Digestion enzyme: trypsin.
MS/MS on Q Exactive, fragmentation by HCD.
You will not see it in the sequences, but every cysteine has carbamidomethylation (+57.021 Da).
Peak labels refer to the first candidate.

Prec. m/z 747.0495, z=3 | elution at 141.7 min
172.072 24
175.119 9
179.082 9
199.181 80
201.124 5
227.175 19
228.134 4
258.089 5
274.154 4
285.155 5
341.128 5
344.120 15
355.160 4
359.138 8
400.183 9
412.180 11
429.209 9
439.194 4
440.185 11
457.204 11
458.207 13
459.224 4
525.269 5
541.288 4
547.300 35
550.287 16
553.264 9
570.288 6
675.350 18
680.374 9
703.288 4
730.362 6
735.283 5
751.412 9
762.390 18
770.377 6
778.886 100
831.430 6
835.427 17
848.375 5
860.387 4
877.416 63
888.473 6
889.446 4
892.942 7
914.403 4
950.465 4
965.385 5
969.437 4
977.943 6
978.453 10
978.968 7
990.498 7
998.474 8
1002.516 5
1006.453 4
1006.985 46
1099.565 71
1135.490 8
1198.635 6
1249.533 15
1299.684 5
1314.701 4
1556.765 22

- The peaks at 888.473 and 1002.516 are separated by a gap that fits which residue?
  Gap of 114.043 observed, consistent with residue mass 114.043 for asparagine (N).

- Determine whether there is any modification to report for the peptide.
  No modifications to list.

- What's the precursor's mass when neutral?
  The expression (m/z − 1.00728) × 3 evaluates to 2238.127 Da.

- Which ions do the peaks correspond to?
  * 175.12 = y1
* 680.37 = y6
* 751.41 = y7
* 888.47 = y8
* 1002.52 = y9
* 1099.57 = y10
* 550.29 = y10 2+
* 1198.64 = y11
* 1299.68 = y12
* 730.36 = y13 2+
* 1556.77 = y14
* 778.89 = y14 2+
* 835.43 = y15 2+
* 892.94 = y16 2+
* 1006.99 = y19 2+
* 227.18 = b2
* 570.29 = b6
* 770.38 = y14-NH3 2+
* 998.47 = y19-NH3 2+
* 553.26 = b6-NH3
* 199.18 = a2
* 172.07 = int(GN)
* 201.12 = int(TV)
* 228.13 = int(IGG)
* 258.09 = int(PC)
* 341.13 = int(PCT-H2O)
* 344.12 = int(GGND)
* 359.14 = int(PCT)
* 400.18 = int(GNDL)
* 458.21 = int(PCTV)

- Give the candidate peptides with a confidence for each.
  LIGGNDLPCTVPNHASALYAR - 0.99

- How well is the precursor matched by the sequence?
  Calculated m/z: 747.0478; error: +2.3 ppm.

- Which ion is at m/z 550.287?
  That's y10 2+ at m/z 550.287, in other words the last 10 residues (PNHASALYAR), charge 2+.

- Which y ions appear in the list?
  y1, y6, y7, y8, y9, y10, y11, y12, y13, y14, y15, y16 and y19.